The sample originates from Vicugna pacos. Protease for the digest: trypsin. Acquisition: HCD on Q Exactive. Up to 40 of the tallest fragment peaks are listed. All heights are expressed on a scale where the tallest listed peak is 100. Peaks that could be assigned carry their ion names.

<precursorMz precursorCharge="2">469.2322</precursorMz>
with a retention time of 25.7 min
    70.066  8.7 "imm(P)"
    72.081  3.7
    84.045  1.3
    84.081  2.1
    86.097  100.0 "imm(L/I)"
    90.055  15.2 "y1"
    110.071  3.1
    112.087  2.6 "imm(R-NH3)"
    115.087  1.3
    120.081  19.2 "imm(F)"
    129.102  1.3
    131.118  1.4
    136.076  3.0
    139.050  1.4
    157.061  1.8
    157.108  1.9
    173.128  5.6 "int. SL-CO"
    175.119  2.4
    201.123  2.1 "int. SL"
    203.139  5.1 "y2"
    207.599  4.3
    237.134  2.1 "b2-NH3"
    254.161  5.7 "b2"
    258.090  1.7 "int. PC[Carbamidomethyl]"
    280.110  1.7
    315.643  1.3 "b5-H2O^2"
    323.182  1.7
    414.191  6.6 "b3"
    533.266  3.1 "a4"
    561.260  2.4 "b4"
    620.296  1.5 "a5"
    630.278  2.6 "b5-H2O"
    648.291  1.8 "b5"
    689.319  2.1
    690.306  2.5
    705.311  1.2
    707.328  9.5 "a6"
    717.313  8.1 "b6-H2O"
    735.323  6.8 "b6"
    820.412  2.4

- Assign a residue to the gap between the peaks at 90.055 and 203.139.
  They sit 113.084 apart, and that matches leucine or isoleucine (L/I) (residue mass 113.084).

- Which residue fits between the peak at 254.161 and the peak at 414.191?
  The spacing of 160.030 matches cysteine (C) with carbamidomethylation, whose residue mass is 160.031.

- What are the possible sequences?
  RPC[Carbamidomethyl]FSSLA
ID confidence: 99%
Could also be: -